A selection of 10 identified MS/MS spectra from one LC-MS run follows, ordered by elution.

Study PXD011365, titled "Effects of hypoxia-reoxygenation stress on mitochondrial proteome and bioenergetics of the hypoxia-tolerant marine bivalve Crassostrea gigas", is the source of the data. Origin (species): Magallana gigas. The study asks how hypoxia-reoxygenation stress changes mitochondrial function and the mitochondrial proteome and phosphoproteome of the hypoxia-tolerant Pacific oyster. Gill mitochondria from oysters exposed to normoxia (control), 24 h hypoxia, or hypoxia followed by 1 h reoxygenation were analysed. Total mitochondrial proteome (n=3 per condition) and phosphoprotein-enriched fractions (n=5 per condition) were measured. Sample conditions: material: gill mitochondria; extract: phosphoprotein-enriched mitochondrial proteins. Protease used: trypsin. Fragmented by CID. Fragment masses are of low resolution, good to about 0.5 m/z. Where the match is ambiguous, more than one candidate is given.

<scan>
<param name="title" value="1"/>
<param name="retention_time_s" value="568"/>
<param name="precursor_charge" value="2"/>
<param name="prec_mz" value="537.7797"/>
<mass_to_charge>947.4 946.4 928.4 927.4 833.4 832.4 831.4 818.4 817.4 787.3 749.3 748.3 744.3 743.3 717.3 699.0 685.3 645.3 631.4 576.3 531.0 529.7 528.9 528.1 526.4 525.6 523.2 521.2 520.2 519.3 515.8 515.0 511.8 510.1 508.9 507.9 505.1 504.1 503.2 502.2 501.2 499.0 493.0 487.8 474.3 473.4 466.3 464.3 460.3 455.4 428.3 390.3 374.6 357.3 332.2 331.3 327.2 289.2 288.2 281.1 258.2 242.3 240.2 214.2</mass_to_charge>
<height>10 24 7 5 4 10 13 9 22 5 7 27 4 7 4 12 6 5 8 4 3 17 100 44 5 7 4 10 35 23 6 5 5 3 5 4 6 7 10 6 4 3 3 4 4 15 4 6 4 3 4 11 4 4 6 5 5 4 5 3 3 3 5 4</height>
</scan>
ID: KEGEQITGGR, 99%
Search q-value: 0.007
Residues whose order the peaks leave open: G3-E4, T7-R10
Fragment annotation:
214.2	y(2)-18
240.2	b(2)-18
258.2	b(2)
390.3	y(4)
503.2	y(5)
528.9	parent-18^2
631.4	y(6)
685.3	b(6)
743.3	y(7)-17
744.3	y(7)-17 iso1
817.4	y(8)
818.4	y(8) iso1
928.4	y(9)-18
946.4	y(9)
947.4	y(9) iso1

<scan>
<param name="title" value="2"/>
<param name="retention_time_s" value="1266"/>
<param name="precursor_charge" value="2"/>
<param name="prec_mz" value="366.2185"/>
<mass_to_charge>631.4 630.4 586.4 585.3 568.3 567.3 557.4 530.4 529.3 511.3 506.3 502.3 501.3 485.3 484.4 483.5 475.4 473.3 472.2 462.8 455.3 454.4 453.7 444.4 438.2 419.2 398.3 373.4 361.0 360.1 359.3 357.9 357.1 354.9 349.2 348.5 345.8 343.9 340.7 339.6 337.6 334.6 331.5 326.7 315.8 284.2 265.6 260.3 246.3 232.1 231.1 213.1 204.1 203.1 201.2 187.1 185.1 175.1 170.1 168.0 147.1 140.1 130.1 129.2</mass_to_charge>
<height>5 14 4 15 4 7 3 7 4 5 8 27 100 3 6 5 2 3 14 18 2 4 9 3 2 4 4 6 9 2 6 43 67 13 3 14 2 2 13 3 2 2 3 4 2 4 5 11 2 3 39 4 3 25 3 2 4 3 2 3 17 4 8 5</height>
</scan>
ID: DSGIVIK, 90%
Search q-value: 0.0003
Residues whose order the peaks leave open: D1-S2, G3-I4, V5-I6
Fragment annotation:
129.2	y(1)-18
130.1	y(1)-17
147.1	y(1)
175.1	a(2)
185.1	b(2)-18
203.1	b(2)
260.3	y(2) or b(3)
357.1	parent-18^2
359.3	y(3)
472.2	b(5) or y(4)
567.3	b(6)-18
585.3	b(6)
586.4	b(6) iso1

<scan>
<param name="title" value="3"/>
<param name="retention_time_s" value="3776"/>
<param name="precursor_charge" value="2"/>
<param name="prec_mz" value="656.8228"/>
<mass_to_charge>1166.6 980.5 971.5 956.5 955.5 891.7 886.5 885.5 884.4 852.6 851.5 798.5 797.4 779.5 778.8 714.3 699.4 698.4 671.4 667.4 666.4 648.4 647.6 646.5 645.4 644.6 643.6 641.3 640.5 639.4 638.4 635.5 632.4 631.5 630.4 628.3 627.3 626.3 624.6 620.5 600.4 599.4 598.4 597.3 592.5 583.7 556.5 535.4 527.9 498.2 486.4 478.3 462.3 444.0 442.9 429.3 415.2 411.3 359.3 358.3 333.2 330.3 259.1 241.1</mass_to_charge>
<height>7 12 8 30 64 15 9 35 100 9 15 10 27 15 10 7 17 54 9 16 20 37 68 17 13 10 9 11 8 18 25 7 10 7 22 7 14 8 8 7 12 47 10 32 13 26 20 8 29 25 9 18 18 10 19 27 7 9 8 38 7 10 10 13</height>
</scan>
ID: (+42.01)-SEVASVVHEGEK, 99%
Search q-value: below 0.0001
Protein match: Cytochrome c oxidase assembly protein COX20, mitochondrial (A0A8W8HVY6)
Residues whose order the peaks leave open: G10-K12
Fragment annotation:
241.1	b(2)-18
259.1	b(2)
330.3	a(3)
333.2	y(3)
358.3	b(3)
359.3	b(3) iso1
411.3	b(4)-18
429.3	b(4)
442.9	y(8)^2
462.3	y(4)
478.3	y(9)^2
498.2	b(5)-18
527.9	y(10)^2
592.5	y(11)^2
597.3	b(6)-18
598.4	b(6)-18 iso1
599.4	y(5)
600.4	y(5) iso1
647.6	parent-18^2
698.4	y(6)
699.4	y(6) iso1
714.3	b(7)
797.4	y(7)
798.5	y(7) iso1
851.5	b(8)
852.6	b(8) iso1
884.4	y(8)
885.5	y(8) iso1
955.5	y(9)
956.5	y(9) iso1
980.5	b(9)

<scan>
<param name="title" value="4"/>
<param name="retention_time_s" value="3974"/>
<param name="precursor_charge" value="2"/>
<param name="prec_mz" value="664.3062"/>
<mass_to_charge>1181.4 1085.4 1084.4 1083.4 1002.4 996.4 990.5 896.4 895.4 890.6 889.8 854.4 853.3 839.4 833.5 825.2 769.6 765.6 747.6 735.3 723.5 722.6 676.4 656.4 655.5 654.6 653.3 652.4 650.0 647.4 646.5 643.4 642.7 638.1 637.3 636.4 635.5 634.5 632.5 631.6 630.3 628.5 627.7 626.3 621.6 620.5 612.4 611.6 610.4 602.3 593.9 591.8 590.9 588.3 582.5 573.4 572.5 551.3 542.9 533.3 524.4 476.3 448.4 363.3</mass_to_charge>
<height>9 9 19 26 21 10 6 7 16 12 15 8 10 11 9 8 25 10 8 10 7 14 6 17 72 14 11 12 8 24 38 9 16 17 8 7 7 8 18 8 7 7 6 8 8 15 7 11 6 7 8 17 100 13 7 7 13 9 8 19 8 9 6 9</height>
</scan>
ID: FPSTC(+57.02)C(+57.02)VLTDK, 99%
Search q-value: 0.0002
Protein match: Tetraspanin (A0A8W8NH91)
Residues whose order the peaks leave open: C5-V7, T9-D10
Fragment annotation:
363.3	y(3)
448.4	y(7)^2
476.3	y(4)
590.9	y(10)^2
655.5	parent-18^2
735.3	y(6) or b(6)-18
895.4	y(7)
896.4	y(7) iso1
996.4	y(8)
1083.4	y(9)
1084.4	y(9) iso1
1181.4	b(10)

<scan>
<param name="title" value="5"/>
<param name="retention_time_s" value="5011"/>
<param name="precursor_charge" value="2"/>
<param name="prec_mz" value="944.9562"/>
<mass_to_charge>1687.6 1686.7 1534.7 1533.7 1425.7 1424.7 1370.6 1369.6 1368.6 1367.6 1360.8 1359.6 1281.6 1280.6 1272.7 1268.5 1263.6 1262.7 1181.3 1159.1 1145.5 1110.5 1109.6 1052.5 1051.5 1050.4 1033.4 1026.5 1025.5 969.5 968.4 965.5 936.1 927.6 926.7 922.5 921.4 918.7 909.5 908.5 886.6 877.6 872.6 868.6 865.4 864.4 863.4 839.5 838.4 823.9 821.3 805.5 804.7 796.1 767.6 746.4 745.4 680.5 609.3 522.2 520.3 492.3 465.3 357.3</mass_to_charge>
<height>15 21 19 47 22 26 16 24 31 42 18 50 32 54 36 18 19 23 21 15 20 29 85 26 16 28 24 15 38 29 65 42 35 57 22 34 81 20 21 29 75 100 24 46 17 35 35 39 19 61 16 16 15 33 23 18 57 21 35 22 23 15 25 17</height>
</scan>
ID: LGHVITSMEGPSASGPSYV, 99%
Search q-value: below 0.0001
Residues whose order the peaks leave open: L1-I5, S7-M8, P11-A13, P16-Y18
Fragment annotation:
465.3	y(4)
492.3	a(5)
520.3	b(5)
522.2	y(5)
609.3	y(6)
821.3	b(8)-18
839.5	b(8)
864.4	y(9)
865.4	y(9) iso1
886.6	b(18)^2
921.4	y(10)
922.5	y(10) iso1
936.1	parent-18^2
968.4	b(9)
969.5	b(9) iso1
1025.5	b(10)
1026.5	b(10) iso1
1050.4	y(11)
1051.5	y(11) iso1
1262.7	b(13)-18
1263.6	b(13)-18 iso1
1268.5	y(13)
1280.6	b(13)
1281.6	b(13) iso1
1367.6	b(14)
1368.6	b(14) iso1
1369.6	y(14)
1370.6	y(14) iso1
1424.7	b(15)
1425.7	b(15) iso1

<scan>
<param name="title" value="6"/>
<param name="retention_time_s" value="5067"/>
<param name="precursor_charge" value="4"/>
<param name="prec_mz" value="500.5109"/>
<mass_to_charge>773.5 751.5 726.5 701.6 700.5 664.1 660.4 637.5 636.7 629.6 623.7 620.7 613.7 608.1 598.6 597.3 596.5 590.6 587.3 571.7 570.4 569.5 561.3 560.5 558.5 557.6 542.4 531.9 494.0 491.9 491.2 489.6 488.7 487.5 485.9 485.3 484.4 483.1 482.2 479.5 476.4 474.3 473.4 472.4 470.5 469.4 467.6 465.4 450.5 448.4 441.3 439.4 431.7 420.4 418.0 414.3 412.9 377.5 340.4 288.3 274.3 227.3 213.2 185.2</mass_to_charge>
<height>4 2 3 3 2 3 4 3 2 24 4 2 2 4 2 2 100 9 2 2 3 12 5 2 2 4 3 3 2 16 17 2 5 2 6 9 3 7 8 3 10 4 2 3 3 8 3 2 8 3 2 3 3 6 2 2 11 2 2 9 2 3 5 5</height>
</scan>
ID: IVDKNYEEAIAALQHER, 99%
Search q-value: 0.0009
Residues whose order the peaks leave open: D3-A9, A11-Q14, H15-R17
Fragment annotation:
185.2	a(2)
213.2	b(2)
412.9	y(7)^2
441.3	y(3)
469.4	y(8)^2
569.5	y(10)^2 or y(4)
596.5	y(15)^3
629.6	y(16)^3

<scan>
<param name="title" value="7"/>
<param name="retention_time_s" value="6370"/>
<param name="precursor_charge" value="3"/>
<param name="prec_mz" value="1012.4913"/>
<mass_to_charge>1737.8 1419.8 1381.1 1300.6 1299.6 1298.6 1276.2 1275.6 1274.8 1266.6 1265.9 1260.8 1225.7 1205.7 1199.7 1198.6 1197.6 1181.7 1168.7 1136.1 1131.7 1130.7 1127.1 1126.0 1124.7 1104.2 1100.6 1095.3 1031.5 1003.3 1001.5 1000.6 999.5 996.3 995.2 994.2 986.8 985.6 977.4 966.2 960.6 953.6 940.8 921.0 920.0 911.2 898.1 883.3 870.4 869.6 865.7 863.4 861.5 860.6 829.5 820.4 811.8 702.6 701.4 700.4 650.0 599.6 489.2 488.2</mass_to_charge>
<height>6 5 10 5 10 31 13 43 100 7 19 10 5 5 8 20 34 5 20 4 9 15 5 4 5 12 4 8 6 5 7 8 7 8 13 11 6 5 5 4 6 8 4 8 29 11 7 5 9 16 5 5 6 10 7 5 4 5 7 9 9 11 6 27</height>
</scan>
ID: SDIDRIPYAVC(+57.02)TC(+57.02)SVTPTGLQNVPDTR, 90%
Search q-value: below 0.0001
Protein match: Uncharacterized protein (A0A8W8K7S6)
Residues whose order the peaks leave open: S1-I6, P7-Y8, C11-V15, G19-L20, Q21-V23, P24-D25, T26-R27
Fragment annotation:
488.2	y(4)
489.2	y(4) iso1
599.6	y(11)^2
650.0	y(12)^2
700.4	b(6)
829.5	y(7)
860.6	b(15)-18^2
869.6	b(15)^2
911.2	b(16)-18^2
920.0	b(16)^2
953.6	y(17)^2
960.6	b(8)
994.2	y(18)-18^2
999.5	y(9)
1031.5	b(9)
1100.6	y(10)
1104.2	b(20)^2
1130.7	b(10)
1131.7	b(10) iso1
1168.7	y(21)^2
1197.6	y(11)
1198.6	y(11) iso1
1274.8	b(23)^2
1298.6	y(12)
1299.6	y(12) iso1
1381.1	b(25)^2
1737.8	b(15)

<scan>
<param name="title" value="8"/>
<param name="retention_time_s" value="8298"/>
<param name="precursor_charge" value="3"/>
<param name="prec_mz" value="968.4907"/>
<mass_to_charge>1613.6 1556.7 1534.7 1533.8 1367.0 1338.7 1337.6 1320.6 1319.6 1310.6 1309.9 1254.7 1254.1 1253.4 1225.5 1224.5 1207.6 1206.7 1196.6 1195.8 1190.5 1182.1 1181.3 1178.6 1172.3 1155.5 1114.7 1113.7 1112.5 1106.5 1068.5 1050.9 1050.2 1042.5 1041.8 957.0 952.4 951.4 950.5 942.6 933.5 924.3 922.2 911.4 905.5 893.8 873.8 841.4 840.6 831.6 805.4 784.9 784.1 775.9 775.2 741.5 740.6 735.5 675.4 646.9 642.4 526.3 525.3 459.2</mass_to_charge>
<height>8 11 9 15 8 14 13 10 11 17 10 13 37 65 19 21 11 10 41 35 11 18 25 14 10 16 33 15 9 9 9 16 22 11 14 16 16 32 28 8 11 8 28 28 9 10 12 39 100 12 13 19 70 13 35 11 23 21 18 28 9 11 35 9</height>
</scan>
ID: ATLLDYQQQYIPHGYMELTIPPSPK, 99%
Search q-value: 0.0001
Residues whose order the peaks leave open: A1-T2, Y6-Q7, H13-Y15, M16-I20, P21-K25
Fragment annotation:
525.3	y(5)
526.3	y(5) iso1
735.5	y(13)^2
784.1	y(14)^2
805.4	b(7)
831.6	y(15)-18^2
840.6	y(15)^2
911.4	y(23)^3
922.2	y(16)^2
933.5	b(8)
1050.2	y(18)^2
1112.5	y(10)
1181.3	b(20)-18^2
1190.5	b(20)^2
1195.8	y(20)^2
1196.6	a(10)
1207.6	b(10)-17
1224.5	b(10)
1225.5	b(10) iso1
1253.4	y(21)^2
1309.9	y(22)^2
1319.6	b(11)-18
1320.6	b(11)-18 iso1
1337.6	b(11)
1338.7	b(11) iso1

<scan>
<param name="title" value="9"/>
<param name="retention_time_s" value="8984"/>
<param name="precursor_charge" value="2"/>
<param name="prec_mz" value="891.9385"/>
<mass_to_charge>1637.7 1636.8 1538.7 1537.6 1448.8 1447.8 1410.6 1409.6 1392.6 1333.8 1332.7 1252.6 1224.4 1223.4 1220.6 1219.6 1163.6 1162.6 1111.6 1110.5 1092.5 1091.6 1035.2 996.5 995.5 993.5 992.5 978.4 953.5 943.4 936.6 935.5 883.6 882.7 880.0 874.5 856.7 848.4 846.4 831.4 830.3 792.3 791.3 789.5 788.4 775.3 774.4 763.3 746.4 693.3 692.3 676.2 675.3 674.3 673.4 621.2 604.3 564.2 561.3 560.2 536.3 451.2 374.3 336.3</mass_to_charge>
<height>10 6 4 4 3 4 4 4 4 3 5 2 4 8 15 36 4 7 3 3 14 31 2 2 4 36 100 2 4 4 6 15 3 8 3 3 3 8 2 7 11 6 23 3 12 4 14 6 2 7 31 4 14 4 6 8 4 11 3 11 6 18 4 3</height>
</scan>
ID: YSLSLQNELNTQNMK, 90%
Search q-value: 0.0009
Protein match: Uncharacterized protein (CGI_10022268, K1RE61)
Residues whose order the peaks leave open: Y1-S4, N7-E8, L9-N10, T11-M14
Fragment annotation:
336.3	a(3)
451.2	b(4)
536.3	a(5)
564.2	b(5)
604.3	y(5)-17
621.2	y(5)
675.3	b(6)-17
676.2	b(6)-17 iso1
692.3	b(6)
693.3	b(6) iso1
788.4	b(7)-18
830.3	y(7)-18
848.4	y(7)
935.5	b(8)
936.6	b(8) iso1
1091.6	y(9)
1092.5	y(9) iso1
1162.6	b(10)
1163.6	b(10) iso1
1219.6	y(10)
1220.6	y(10) iso1
1332.7	y(11)
1333.8	y(11) iso1
1636.8	b(14)

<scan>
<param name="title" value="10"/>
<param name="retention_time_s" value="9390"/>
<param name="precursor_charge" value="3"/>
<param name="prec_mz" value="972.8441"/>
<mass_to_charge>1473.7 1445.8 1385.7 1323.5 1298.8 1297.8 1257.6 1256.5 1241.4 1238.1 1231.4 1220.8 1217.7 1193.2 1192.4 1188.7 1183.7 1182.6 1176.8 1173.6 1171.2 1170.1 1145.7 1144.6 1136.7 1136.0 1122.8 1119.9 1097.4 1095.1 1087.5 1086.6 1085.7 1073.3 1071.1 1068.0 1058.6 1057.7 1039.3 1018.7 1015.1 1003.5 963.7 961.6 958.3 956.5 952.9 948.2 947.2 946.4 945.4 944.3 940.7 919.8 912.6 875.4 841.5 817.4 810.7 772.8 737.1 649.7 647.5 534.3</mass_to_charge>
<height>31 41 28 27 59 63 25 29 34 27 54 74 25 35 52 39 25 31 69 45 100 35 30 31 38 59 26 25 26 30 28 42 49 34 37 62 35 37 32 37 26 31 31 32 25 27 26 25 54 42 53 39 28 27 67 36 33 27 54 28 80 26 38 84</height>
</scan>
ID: VSLELGGNAPFIVFPSADVDAAVLGAMGAK, 90%
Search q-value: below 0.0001
Residues whose order the peaks leave open: V1-A9, P10-F11, I12-V13, P15-A17, D18-V19, A22-V23, M27-A29
Fragment annotation:
534.3	y(6)
647.5	y(7)
737.1	y(16)^2
810.7	y(17)^2
817.4	y(9)
841.5	b(9)
1003.5	y(11)
1015.1	b(20)^2
1085.7	b(11)
1086.6	b(11) iso1
1136.0	b(23)^2
1192.4	b(24)^2
1217.7	y(13)
1220.8	b(25)^2
1256.5	b(26)^2
1297.8	b(13)
1298.8	b(13) iso1
1385.7	b(29)^2